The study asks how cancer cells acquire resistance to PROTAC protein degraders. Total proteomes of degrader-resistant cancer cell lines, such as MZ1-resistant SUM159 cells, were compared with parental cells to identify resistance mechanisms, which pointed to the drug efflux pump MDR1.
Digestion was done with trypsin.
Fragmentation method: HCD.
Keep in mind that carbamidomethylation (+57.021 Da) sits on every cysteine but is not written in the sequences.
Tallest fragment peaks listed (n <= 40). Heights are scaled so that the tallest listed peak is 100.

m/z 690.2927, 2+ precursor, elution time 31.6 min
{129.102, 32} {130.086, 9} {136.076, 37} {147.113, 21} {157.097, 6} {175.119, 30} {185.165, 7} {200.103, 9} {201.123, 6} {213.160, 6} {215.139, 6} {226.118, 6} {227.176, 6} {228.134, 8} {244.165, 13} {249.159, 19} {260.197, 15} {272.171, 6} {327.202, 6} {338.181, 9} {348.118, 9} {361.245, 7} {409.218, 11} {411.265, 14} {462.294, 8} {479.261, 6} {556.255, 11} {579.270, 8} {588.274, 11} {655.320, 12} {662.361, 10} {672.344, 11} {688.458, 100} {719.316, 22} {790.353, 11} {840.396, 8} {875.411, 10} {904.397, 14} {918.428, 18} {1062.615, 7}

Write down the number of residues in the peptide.
12 residues long.

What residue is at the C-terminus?
Arginine, written R.

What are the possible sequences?
VGDGM(+15.99)NAYM(+15.99)AYR
Certainty: 0.99

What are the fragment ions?
129.10 a(2)
136.08 imm Y
157.10 b(2)
175.12 y(1)
338.18 y(2)
409.22 y(3)
556.26 y(4)
655.32 y(5)-CH4SO
719.32 y(5)
790.35 y(6)
840.40 y(7)-CH4SO
904.40 y(7)

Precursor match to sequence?
With a calculated m/z of 690.2896, the error comes to +4.5 ppm.

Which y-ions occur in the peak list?
y1, y2, y3, y4, y5, y6 and y7.

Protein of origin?
Sorting nexin-2 (SNX2, O60749), residues 152 to 163.